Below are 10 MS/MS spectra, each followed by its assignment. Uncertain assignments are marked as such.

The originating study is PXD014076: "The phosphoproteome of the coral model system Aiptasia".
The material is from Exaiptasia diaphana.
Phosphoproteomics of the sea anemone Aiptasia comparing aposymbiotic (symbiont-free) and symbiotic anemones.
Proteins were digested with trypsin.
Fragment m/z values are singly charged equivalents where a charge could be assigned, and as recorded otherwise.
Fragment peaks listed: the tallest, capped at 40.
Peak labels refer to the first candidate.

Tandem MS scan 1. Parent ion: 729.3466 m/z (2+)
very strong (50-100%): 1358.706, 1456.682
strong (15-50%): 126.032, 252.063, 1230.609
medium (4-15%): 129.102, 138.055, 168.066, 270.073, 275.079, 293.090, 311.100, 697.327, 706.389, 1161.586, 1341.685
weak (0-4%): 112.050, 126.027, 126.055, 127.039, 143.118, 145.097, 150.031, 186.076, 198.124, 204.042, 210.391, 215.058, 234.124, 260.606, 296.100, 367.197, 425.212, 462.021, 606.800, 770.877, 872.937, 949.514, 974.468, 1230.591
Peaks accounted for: 129.102 y1-H2O, 198.124 b2-H3PO4, 296.100 b2, 367.197 y3, 606.800 b12-H3PO4++, 706.389 y6, 949.514 y9, 1161.586 y11, 1230.609 y12-H3PO4, 1456.682 precursor
Proposed sequence: KS[Phospho]PDGSVPNKGYK at M+1
ID confidence: 90%
Modifications: phosphorylation on S2
Chemical formula: C60H98N17O23P
Measured neutral mass: 1456.679 Da (M+1 peak)

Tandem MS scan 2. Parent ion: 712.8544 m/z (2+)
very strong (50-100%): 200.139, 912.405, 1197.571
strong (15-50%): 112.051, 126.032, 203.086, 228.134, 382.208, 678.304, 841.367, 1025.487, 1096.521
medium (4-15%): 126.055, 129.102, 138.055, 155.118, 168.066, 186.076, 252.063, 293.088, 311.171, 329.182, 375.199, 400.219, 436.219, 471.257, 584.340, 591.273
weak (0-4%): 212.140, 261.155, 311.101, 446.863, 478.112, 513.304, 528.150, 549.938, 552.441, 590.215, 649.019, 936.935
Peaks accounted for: 129.102 y1-H2O, 200.139 a2, 228.134 b2, 261.155 y2, 311.171 b3-H2O, 329.182 b3, 375.199 y3, 382.208 b4-H2O, 400.219 b4, 513.304 b5, 584.340 b6, 591.273 y5, 678.304 y6, 841.367 y7, 912.405 y8, 1025.487 y9, 1096.521 y10, 1197.571 y11
Proposed sequence: NITAIAYSSQ[Deamidated]NNK
ID confidence: 95%
Modifications: deamidation on Q10
Chemical formula: C60H97N17O23
Error: -0.1 ppm
Measured neutral mass: 1423.694 Da

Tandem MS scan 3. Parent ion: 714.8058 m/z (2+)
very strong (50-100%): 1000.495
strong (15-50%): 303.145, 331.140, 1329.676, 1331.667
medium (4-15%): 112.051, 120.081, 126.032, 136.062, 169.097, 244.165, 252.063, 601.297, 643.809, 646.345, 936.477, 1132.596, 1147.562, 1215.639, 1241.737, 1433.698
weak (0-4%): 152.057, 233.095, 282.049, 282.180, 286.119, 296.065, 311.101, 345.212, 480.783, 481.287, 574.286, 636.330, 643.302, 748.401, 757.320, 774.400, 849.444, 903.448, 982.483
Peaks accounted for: 120.081 imm(F), 244.165 y2, 282.049 b2, 331.140 b3-H3PO4, 345.212 y3, 574.286 y10++, 646.345 y6, 774.400 y7, 903.448 y8, 982.483 y9-H2O, 1000.495 y9, 1147.562 y10
Proposed sequence: NS[Phospho]FPEQATETPK
ID confidence: 99%
Modifications: phosphorylation on S2
Chemical formula: C58H90N15O25P
Error: +0.0 ppm
Measured neutral mass: 1427.597 Da
Specificity: one end was not made by the enzyme

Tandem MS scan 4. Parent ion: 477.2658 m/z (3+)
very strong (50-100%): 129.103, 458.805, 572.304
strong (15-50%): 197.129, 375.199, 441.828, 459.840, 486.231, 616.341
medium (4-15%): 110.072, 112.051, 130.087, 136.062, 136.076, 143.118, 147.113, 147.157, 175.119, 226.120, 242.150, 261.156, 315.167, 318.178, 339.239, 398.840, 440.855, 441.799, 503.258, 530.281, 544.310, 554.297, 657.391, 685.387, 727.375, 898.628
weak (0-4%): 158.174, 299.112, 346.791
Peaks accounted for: 129.103 y1-H2O, 130.087 y1-NH3, 147.113 y1, 261.156 y2, 315.167 b3, 318.178 y3, 375.199 y4, 486.231 y5-NH3, 503.258 y5, 544.310 a6, 554.297 b6-H2O, 572.304 b6, 616.341 y6, 657.391 a7, 685.387 b7, 727.375 y7-NH3
Proposed sequence: KEGSLGIQIQGGNK at M+1
ID confidence: 99%
Modifications: none
Chemical formula: C60H105N19O21
Measured neutral mass: 1428.776 Da (M+1 peak)

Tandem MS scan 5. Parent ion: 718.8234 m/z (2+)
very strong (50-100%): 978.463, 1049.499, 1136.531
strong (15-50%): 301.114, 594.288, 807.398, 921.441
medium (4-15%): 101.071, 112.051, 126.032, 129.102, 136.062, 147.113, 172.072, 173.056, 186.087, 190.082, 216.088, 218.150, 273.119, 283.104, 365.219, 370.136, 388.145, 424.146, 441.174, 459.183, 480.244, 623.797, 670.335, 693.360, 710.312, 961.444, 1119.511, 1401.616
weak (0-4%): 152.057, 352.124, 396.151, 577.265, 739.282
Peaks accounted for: 101.071 imm(Q), 129.102 y1-H2O, 147.113 y1, 172.072 int. GN, 173.056 b2, 186.087 int. GQ, 218.150 y2, 273.119 a3, 283.104 b3-H2O, 301.114 b3, 365.219 y3, 370.136 b4-H2O, 388.145 b4, 441.174 b5-H2O, 459.183 b5, 480.244 y4, 577.265 y5-NH3, 594.288 y5, 623.797 y12-H2O++, 693.360 y6, 710.312 precursor-NH3++, 807.398 y7, 921.441 y8, 961.444 y9-NH3, 978.463 y9, 1049.499 y10, 1119.511 y11-NH3, 1136.531 y11
Proposed sequence: N[Deamidated]GQSAGNNVNDFAK
ID confidence: 95%
Modifications: deamidation on N1
Chemical formula: C58H89N19O24
Error: -0.4 ppm
Measured neutral mass: 1435.632 Da

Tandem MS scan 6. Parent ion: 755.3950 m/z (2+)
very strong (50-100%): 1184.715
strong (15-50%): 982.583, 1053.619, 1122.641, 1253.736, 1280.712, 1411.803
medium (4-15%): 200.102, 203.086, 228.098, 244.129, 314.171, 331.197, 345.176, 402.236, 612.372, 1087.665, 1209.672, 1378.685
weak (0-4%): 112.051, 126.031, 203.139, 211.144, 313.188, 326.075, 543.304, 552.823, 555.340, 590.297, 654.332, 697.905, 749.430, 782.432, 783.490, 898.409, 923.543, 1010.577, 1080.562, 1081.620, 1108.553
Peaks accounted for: 200.102 int. AQ, 203.139 y2, 211.144 int. PI, 228.098 b3-H3PO4, 313.188 y3-H2O, 314.171 y3-NH3, 326.075 b3, 331.197 y3, 402.236 y4, 590.297 b11++, 612.372 y6, 654.332 b12++, 749.430 y7, 898.409 b8, 1010.577 b10-H3PO4, 1080.562 a10, 1081.620 b11-H3PO4, 1087.665 y10, 1108.553 b10, 1184.715 y11, 1209.672 b12-H3PO4, 1253.736 y12-H3PO4, 1280.712 b13-H3PO4, 1378.685 b13
Proposed sequence: SAS[Phospho]PPIKHPIAQAI
ID confidence: 80%
Next best: S[Phospho]ASPPIKHPIAQAI (confidence 20%)
Measured neutral mass: 1508.775 Da

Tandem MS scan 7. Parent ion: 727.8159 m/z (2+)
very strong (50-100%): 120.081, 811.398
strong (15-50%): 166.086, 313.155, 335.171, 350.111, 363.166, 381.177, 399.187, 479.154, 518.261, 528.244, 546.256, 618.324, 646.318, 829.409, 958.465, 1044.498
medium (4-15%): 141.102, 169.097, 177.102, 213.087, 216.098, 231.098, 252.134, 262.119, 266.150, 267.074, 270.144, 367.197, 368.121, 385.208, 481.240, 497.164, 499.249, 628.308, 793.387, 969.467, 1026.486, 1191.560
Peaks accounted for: 120.081 imm(F), 166.086 y1, 169.097 b2-H3PO4, 213.087 int. TE-H2O, 216.098 int. TGG, 231.098 int. TE, 262.119 int. GGF, 267.074 b2, 270.144 b3-H3PO4, 313.155 y2, 350.111 b3-H2O, 363.166 int. TGGF, 368.121 b3, 385.208 int. PSVT, 399.187 b4-H3PO4, 479.154 b4-H2O, 497.164 b4, 499.249 int. PSVTGG, 528.244 y5, 546.256 b5-H3PO4, 793.387 y8-H2O, 811.398 y8, 829.409 b8-H3PO4, 958.465 y9, 1044.498 b11-H3PO4, 1191.560 b12-H3PO4
Proposed sequence: S[Phospho]VTEFPSVTGGFF
ID confidence: 99%
Modifications: phosphorylation on S1
Chemical formula: C65H92N13O23P
Error: +0.4 ppm
Measured neutral mass: 1453.617 Da
Specificity: one end was not made by the enzyme

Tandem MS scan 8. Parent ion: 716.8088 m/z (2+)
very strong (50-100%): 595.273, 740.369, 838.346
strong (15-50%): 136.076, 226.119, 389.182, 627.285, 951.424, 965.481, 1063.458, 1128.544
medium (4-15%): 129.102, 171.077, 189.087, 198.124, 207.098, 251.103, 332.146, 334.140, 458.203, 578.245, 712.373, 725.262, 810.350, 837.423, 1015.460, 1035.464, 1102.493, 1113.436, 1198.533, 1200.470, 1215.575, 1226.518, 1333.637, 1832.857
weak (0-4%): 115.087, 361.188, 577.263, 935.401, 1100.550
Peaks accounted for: 136.076 imm(Y), 189.087 y2-H2O, 198.124 int. PQ-CO, 207.098 y2, 226.119 int. PQ, 251.103 int. YS, 389.182 int. PQY, 577.263 y5-H2O, 578.245 y5-NH3, 595.273 y5, 627.285 b6-H3PO4, 725.262 b6, 740.369 b7-H3PO4, 810.350 a7, 837.423 b8-H3PO4, 838.346 b7, 935.401 b8, 965.481 b9-H3PO4, 1035.464 a9, 1063.458 b9, 1128.544 b10-H3PO4, 1198.533 a10, 1215.575 b11-H3PO4, 1226.518 b10
Proposed sequence: TGS[Phospho]RQDIPQYST
ID confidence: 75%
Next best: T[Phospho]GSRQDIPQYST (confidence 20%)
Measured neutral mass: 1431.603 Da

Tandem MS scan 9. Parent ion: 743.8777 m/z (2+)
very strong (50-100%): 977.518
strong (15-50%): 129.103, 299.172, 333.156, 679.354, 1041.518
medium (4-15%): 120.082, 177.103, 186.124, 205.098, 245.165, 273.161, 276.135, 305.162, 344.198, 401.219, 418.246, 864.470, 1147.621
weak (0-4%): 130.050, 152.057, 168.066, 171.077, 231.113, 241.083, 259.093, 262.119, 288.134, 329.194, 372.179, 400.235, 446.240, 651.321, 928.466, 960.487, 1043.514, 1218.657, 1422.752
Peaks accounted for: 120.082 imm(F), 177.103 a2, 205.098 b2, 276.135 b3, 299.172 int. P[Oxidation]GK, 305.162 a4, 329.194 y3, 333.156 b4, 372.179 y7++, 418.246 a5, 446.240 b5, 679.354 y7-CH4SO, 864.470 y9-CH4SO, 928.466 y9, 977.518 y10-CH4SO, 1041.518 y10, 1147.621 y12-CH4SO, 1218.657 y13-CH4SO
Proposed sequence: GFAGLP[Oxidation]GKP[Oxidation]GPM[Oxidation]GPR
ID confidence: 50%
Next best: GFAGLP[Oxidation]GKP[Oxidation]GP[Oxidation]MGPR (confidence 20%)
Measured neutral mass: 1485.741 Da

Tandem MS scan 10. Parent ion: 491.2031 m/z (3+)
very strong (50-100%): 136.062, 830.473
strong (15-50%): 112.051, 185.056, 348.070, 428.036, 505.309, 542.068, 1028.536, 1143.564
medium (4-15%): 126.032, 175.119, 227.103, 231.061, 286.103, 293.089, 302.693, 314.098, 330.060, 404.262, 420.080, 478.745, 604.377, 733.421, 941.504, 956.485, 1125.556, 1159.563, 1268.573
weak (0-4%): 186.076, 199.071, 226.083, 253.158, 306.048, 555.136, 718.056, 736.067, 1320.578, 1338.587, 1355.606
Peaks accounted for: 175.119 y1, 227.103 int. EP, 231.061 b2, 253.158 y4++, 302.693 y5++, 404.262 y3, 505.309 y4, 604.377 y5, 733.421 y6, 830.473 y7, 941.504 y8-H2O, 1028.536 y9-H3PO4, 1143.564 y10-H3PO4
Proposed sequence: DDDS[Phospho]EPEVTTKR
ID confidence: 99%
Modifications: phosphorylation on S4
Chemical formula: C55H91N16O29P
Error: -0.1 ppm
Measured neutral mass: 1470.587 Da
Specificity: one end was not made by the enzyme